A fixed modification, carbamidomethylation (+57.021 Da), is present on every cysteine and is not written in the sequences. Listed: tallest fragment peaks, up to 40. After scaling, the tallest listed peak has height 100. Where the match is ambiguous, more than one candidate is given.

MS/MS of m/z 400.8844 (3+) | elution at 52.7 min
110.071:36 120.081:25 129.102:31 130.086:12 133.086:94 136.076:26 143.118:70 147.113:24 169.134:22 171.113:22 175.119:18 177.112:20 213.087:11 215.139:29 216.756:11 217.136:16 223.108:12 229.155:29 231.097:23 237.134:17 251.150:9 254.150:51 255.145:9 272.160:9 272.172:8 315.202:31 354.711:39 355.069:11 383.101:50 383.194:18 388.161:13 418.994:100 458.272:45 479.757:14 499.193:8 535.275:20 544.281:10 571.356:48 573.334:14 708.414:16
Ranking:
#1 LESYHLSVPR (near certain)
Chemical formula: C54H85N15O16; Calculated monoisotopic mass: 1199.6299 Da; Precursor mass error: +1.2 ppm; Matched intensity: 31%; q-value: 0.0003; From protein: Small ribosomal subunit protein mS29 (A0A0F7SUV8); Taxon: Phaffia rhodozyma
Labelled peaks: y1 = 175.119, y2 = 272.172, y4 = 458.272, y5 = 571.356, y6 = 708.414, y6++ = 354.711, y8++ = 479.757, y9++ = 544.281, y2-NH3 = 255.145, y9-H2O++ = 535.275, a2 = 215.139, internal SYH = 388.161, Imm-H = 110.071, Imm-Y = 136.076

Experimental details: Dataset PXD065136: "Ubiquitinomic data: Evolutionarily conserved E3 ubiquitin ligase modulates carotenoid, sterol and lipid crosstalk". organism=Phaffia rhodozyma. Sample details: strain: CBS 6938; material: cells; time: 12 h culture; extract: K-ε-GG ubiquitin remnant peptide enrichment. Digested with trypsin. The instrument was Q Exactive HF-X, and the fragmentation method was HCD.